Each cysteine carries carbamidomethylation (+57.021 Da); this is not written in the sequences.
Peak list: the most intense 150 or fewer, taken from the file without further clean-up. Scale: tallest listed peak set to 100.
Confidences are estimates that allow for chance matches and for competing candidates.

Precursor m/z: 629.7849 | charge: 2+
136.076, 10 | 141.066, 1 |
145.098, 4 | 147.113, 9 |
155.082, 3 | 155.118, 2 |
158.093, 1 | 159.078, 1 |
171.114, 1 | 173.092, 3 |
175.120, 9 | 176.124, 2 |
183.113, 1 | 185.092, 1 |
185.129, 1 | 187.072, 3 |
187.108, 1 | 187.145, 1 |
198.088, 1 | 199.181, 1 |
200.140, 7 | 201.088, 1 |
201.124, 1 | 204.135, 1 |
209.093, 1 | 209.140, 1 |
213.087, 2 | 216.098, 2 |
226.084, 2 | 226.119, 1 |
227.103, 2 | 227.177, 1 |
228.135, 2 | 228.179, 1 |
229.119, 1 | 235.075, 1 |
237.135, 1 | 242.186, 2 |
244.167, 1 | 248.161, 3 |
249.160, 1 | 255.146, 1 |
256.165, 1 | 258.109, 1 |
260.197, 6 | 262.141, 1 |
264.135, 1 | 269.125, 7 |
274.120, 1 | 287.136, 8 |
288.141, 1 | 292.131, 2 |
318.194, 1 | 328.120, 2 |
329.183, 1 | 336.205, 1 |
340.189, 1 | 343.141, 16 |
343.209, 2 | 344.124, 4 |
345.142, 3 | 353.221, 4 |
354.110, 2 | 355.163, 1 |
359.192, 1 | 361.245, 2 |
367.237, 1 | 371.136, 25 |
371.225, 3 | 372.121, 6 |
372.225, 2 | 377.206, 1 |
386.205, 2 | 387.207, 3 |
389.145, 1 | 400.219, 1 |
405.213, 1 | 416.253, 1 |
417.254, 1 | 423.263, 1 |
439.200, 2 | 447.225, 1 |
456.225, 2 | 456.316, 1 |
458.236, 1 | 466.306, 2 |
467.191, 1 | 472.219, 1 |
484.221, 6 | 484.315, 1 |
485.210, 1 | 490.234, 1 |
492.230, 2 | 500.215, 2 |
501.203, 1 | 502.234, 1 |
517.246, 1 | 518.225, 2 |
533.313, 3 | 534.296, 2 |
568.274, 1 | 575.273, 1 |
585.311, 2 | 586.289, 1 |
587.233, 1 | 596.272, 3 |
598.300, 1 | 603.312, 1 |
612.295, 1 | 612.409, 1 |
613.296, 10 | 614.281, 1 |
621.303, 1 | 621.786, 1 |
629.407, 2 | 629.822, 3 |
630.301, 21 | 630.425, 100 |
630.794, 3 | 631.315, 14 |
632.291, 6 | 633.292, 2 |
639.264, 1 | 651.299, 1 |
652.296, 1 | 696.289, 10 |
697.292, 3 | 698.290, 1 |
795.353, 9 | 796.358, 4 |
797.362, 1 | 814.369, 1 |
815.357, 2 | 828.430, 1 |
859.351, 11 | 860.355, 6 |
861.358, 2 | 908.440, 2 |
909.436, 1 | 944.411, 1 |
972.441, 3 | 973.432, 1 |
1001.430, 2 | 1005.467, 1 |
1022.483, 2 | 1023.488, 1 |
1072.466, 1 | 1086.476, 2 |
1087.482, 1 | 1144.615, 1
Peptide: ATNLYGM[+15.9949]DETK
Estimated confidence: almost certain, 99%
Lower-ranked matches: n/a
Elemental formula: C52H83N13O21S | Monoisotopic mass: 1257.5547 Da | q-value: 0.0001 | Protein match: KETTIN (Bmkettin, Q8T103) | Residues: 4052-4062 | Observed mass: 1257.555 Da | Order not fixed by the main ion series: A1-T2
Peak labels: 136.076 imm(Y), 145.098 a2, 147.113 y1, 155.082 b2-H2O, 173.092 b2, 248.161 y2, 269.125 b3-H2O, 287.136 b3, 288.141 b3 M+1, 329.183 int. TNL, 359.192 y3-H2O, 372.225 a4, 377.206 y3, 400.219 b4, 492.230 y4, 632.291 y6-CH4SO, 633.292 y6-CH4SO M+1, 639.264 y5, 696.289 y6, 697.292 y6 M+1, 698.290 y6 M+2, 795.353 y7-CH4SO, 796.358 y7-CH4SO M+1, 797.362 y7-CH4SO M+2, 859.351 y7, 860.355 y7 M+1, 861.358 y7 M+2, 908.440 y8-CH4SO, 909.436 y8-CH4SO M+1, 972.441 y8, 1022.483 y9-CH4SO, 1023.488 y9-CH4SO M+1, 1086.476 y9, 1087.482 y9 M+1

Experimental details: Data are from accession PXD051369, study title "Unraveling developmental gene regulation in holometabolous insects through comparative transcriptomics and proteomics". Biological source: Bombyx mori. Cleaved with trypsin. Acquired on Orbitrap Exploris 480 with HCD.